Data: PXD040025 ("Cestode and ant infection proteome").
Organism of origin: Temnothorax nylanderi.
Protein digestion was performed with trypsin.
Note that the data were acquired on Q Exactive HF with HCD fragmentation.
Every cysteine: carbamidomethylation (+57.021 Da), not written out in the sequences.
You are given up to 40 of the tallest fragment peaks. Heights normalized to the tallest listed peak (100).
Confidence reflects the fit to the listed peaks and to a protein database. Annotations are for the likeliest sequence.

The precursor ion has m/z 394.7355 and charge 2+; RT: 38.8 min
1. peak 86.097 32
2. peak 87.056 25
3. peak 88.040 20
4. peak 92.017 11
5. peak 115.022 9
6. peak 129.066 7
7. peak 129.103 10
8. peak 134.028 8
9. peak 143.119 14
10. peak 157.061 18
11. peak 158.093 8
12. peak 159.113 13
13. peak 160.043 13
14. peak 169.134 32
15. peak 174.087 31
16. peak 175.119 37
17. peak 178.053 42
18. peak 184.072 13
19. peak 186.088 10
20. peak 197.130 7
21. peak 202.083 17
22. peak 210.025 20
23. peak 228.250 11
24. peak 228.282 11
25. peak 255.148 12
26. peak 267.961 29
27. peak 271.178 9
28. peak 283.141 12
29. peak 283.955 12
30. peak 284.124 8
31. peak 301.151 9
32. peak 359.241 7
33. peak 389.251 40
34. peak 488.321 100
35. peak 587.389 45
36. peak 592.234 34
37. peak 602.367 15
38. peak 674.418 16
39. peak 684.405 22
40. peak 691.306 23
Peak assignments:
175.119: y1 +R
389.251: y3 +TL
488.321: y4 +V
587.389: y5 +V
674.418: y6 +S
202.083: b2 +NS
301.151: b3 +V
158.093: y1-NH3
271.178: y2-NH3
184.072: b2-H2O
283.141: b3-H2O
284.124: b3-NH3
87.056: a1
174.087: a2
86.097: imm(L/I)
Possible peptides:
1) NSVVTLR (prob. 0.99)
Modified residues: none | Calculated monoisotopic mass: 787.4552 Da | Precursor error: +1.6 ppm | Share of listed intensity explained: 49% | Cleavages seen: 5 of 6 | Measured neutral mass: 787.456 Da | Residues the ladder does not order: T5-L6